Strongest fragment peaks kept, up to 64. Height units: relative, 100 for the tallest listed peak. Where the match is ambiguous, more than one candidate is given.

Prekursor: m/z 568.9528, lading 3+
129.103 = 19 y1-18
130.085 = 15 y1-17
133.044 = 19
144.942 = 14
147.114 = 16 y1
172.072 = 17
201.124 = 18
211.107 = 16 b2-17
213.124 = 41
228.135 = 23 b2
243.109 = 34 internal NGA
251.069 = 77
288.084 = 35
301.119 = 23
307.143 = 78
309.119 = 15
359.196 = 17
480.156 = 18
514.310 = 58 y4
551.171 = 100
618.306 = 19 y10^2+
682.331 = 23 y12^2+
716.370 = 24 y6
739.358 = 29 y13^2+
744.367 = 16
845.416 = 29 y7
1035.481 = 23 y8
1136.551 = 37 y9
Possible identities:
1. VQNGAVTW[Trp->Kynurenin]ESDPNRK 0.90
Monoisotopic mass: 1703.8227 Da; Precursor mass error: +8.1 ppm; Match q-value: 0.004; Organism: Aspergillus oryzae; Observed mass: 1703.837 Da; Stretches of unproven order: V1-Q2, G4-A5, S10-D11, P12-R14

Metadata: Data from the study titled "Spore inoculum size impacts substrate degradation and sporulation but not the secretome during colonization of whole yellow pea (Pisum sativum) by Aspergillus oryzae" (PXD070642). Species in the dataset: Lathyrus oleraceus and Aspergillus oryzae RIB40. Experimental condition: material: aqueous extract of colonized pea; time: 7 days; medium: whole yellow pea (solid-state fermentation). For digestion, trypsin was used. Spectra were acquired on Orbitrap Exploris 480.